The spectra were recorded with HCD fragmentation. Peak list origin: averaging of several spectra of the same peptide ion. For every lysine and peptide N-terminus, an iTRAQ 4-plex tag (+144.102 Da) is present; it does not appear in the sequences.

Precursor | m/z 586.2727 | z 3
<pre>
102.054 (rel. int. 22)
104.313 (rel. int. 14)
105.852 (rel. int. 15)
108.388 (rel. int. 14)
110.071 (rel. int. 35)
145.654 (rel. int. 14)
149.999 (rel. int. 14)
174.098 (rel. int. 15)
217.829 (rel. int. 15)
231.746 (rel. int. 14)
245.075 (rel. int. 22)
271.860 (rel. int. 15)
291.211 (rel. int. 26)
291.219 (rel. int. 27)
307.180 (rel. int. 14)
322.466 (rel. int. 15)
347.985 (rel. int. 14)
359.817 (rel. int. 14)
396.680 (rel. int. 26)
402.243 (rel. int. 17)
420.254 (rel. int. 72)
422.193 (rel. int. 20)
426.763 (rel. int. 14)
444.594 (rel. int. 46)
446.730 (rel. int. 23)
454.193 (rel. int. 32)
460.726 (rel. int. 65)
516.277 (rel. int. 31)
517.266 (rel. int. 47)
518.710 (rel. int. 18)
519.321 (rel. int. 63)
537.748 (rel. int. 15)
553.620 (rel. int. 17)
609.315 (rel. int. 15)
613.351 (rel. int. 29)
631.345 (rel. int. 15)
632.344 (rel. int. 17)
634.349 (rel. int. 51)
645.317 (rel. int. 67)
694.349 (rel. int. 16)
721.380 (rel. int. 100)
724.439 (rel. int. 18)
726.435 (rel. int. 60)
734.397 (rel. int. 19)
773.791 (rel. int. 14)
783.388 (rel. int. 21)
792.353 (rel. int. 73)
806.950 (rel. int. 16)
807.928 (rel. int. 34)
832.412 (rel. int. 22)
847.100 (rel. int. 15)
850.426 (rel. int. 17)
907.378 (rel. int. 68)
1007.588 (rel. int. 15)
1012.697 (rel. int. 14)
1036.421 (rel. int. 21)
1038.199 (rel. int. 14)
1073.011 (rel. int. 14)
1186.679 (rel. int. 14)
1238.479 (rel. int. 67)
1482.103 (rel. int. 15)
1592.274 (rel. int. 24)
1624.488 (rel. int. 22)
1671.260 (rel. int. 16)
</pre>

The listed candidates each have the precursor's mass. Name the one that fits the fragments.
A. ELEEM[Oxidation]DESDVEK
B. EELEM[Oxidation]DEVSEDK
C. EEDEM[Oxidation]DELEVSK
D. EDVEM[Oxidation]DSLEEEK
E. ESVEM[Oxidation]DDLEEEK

A = ELEEM[Oxidation]DESDVEK. Ion matches (b and y): 12 for A, 8 for B, 1 for C, 2 for D and 2 for E.

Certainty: 0.99
Identified fragments: y5 at 721.380, b5 at 792.353, y2 at 420.254, b6 at 907.378, b4 at 645.317, b9 at 1238.479, y3 at 519.321, y4 at 634.349, b3 at 516.277, y1 at 291.211, y6-18 at 832.412, imm(E) at 102.054, b7 at 1036.421, y6 at 850.426, y2-18 at 402.243